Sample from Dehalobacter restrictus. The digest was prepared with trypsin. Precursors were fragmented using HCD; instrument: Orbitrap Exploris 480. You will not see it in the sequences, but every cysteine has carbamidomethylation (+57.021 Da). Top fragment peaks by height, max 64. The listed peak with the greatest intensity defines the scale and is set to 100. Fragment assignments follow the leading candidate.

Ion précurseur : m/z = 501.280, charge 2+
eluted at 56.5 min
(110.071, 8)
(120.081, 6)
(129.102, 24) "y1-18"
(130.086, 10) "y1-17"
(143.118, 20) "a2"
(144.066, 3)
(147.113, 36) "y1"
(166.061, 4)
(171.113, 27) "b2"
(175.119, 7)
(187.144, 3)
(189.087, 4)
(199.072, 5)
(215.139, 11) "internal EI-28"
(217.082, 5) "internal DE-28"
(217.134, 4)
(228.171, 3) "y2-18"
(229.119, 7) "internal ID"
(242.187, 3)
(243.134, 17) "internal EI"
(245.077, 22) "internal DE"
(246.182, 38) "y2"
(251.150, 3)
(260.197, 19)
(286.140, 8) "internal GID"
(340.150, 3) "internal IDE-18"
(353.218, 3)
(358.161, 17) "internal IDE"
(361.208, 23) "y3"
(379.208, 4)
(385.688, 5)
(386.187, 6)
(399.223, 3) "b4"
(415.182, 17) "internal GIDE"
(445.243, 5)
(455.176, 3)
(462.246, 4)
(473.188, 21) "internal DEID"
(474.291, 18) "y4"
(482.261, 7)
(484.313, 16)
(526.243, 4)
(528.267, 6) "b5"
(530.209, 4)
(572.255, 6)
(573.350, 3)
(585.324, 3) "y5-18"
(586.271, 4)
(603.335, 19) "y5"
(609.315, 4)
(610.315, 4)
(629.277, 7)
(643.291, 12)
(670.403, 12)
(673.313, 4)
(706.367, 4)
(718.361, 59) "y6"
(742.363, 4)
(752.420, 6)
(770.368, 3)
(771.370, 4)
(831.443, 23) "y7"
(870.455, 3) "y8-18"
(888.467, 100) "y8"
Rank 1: IGIDEIDVK, probability 0.99
Mods: none | Molecular formula: C44H76N10O16 | Theoretical neutral mass: 1000.5441 Da | Intensity explained: 73% | Bond coverage: 8 of 8 | Protein match: Phosphoglycerate kinase (pgk, A0A857DM69) | Protein positions: 4-12 | Observed mass: 1000.545 Da
Likely interfering peptide: GGDPFM(+15.99)FGR, charge 2, m/z 500.22; its peaks: y1 175.119, y3 379.208, y4 526.243, y5 673.313, y6 770.368